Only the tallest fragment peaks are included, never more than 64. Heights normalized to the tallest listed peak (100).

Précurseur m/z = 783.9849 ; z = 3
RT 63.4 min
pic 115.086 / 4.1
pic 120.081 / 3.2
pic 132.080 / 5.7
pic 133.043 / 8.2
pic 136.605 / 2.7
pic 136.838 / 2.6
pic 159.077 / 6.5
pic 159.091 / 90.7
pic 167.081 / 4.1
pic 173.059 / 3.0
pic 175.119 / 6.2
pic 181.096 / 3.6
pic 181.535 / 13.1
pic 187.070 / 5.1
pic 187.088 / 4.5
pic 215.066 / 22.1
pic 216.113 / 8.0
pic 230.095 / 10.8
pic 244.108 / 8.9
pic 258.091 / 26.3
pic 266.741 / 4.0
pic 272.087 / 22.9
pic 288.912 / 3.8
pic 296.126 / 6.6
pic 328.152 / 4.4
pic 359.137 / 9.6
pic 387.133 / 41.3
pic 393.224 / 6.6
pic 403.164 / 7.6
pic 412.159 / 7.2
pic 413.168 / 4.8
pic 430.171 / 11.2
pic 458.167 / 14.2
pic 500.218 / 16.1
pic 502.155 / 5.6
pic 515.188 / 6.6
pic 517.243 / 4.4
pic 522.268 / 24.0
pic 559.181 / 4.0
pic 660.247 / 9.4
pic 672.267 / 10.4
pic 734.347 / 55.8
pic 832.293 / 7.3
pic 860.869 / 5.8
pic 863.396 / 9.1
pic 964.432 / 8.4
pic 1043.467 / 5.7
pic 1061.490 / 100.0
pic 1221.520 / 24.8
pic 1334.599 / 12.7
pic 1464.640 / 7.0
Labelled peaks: y1 +R 175.119; y3 +AF 393.224; y4 +E 522.268; y6 +PD 734.347; y7 +E 863.396; y8 +T 964.432; y9 +P 1061.490; y10 +C[Carbamidomethyl] 1221.520; y11 +L 1334.599; y14++ +PC[Carbamidomethyl]E 860.869; b2 +[Formyl]-GE 215.066; b3 +G 272.087; b4 +W 458.167; b5 +G 515.188; a2 187.070; a4 430.171; internal GW-CO 216.113; internal PC[Carbamidomethyl]-CO 230.095; internal GW 244.108; internal PC[Carbamidomethyl] 258.091; internal PTE 328.152; internal WGD 359.137; internal PC[Carbamidomethyl]E 387.133; internal C[Carbamidomethyl]EL 403.164; internal PDEA 413.168; internal PC[Carbamidomethyl]EL 500.218; internal PC[Carbamidomethyl]ELC[Carbamidomethyl] 660.247; imm F 120.081; imm C(cam) 133.043; imm W 159.091
Peptide: [Formyl]-GEGWGDPC[Carbamidomethyl]ELC[Carbamidomethyl]PTEPDEAFR [0.90]
Mods: formylation on the N-terminus, carbamidomethylation on C8 and carbamidomethylation on C11
Share of listed intensity explained: 83%
Backbone bonds with an ion: 14 of 19
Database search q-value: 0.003
Measured neutral mass: 2348.933 Da
Order not fixed by the main ion series: G1-E2, P7-E9, P15-D16, A18-F19

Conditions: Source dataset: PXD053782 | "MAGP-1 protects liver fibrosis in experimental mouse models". The sample was taken from Mus musculus. The sample: material: liver extracellular matrix scaffold; genotype: wild type (Mfap2+/+ littermate); treatment: carbon tetrachloride (CCl4) injection; time: 8 weeks of CCl4; extract: decellularized insoluble matrix, in-solution digest. Enzyme used for proteolysis: trypsin. Instrument: LTQ Orbitrap Elite (fragmentation by HCD).